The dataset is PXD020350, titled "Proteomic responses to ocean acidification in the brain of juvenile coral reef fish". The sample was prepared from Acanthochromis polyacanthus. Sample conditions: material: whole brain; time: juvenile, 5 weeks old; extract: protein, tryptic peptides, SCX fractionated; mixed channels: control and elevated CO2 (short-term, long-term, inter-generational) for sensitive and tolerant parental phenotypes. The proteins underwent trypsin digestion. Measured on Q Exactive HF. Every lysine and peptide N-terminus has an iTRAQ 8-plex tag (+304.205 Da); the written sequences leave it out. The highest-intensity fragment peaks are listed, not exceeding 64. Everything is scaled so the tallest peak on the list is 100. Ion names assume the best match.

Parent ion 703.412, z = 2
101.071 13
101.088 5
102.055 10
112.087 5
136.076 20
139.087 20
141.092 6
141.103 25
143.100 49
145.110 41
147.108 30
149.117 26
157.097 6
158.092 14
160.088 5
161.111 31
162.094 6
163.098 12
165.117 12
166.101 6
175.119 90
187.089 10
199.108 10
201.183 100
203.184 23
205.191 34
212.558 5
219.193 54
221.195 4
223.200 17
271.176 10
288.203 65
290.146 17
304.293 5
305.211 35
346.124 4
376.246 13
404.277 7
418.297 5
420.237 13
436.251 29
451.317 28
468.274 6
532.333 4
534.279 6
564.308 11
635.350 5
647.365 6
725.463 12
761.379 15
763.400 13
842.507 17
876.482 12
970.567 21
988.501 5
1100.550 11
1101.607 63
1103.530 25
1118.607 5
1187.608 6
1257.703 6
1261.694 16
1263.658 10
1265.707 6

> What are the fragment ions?
175.119: y_1
288.203: y_2
1101.607: b_7-NH3
305.211: tag ion
436.251: b_1
970.567: y_8
842.507: y_7
158.092: y_1-NH3
763.400: b_4
101.071: imm(Q)
876.482: b_5
564.308: b_2
271.176: y_2-NH3
102.055: imm(E)
1118.607: b_7
112.087: imm(R-NH3)
635.350: b_3

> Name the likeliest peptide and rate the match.
MQAQLLELR - confident

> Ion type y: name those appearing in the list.
y1, y2, y7 and y8.

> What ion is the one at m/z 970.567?
What appears at m/z 970.567 is y_8, namely the last 8 residues (QAQLLELR), charge 1+.

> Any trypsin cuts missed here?
No.